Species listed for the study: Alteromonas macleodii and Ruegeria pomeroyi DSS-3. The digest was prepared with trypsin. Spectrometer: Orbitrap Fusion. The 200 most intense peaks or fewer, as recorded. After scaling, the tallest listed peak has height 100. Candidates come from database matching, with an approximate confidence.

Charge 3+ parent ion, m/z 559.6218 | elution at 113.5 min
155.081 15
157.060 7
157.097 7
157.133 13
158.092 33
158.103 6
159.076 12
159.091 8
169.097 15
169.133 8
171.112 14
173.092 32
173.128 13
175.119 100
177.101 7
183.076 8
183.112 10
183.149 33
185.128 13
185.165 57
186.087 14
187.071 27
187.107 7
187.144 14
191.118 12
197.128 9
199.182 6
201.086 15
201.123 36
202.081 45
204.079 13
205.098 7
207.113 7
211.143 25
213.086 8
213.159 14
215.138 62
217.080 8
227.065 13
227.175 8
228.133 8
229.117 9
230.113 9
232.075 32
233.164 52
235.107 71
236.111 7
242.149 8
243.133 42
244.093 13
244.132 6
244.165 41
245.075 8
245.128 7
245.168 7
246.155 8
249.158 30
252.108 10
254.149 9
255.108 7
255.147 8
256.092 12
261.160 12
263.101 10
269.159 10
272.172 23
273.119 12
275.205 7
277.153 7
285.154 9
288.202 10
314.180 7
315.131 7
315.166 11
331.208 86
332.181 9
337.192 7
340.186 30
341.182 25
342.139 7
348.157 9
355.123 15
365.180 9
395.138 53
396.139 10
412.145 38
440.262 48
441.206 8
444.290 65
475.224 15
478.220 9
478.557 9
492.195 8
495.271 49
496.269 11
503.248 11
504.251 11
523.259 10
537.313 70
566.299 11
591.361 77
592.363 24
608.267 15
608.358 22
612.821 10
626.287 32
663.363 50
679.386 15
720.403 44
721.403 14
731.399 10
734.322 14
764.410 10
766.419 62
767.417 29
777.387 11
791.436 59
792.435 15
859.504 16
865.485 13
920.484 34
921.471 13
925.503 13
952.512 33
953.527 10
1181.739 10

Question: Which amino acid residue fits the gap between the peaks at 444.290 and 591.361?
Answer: The peaks are 147.071 apart, matching phenylalanine (F) with residue mass 147.068.

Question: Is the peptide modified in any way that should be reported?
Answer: No, nothing to report.

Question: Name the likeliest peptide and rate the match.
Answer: EDQGLTIEAEFIGVR
Estimated confidence: 99%

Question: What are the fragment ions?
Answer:
mz,ion
175.119,y1
331.208,y3
444.290,y4
591.361,y5
720.403,y6
791.436,y7
920.484,y8
245.075,b2
158.092,y1-NH3
314.180,y3-NH3
227.065,b2-H2O
355.123,b3-H2O
412.145,b4-H2O
626.287,b6-H2O
217.080,a2
348.157,int AEF
592.363,y5 isotope
721.403,y6 isotope
792.435,y7 isotope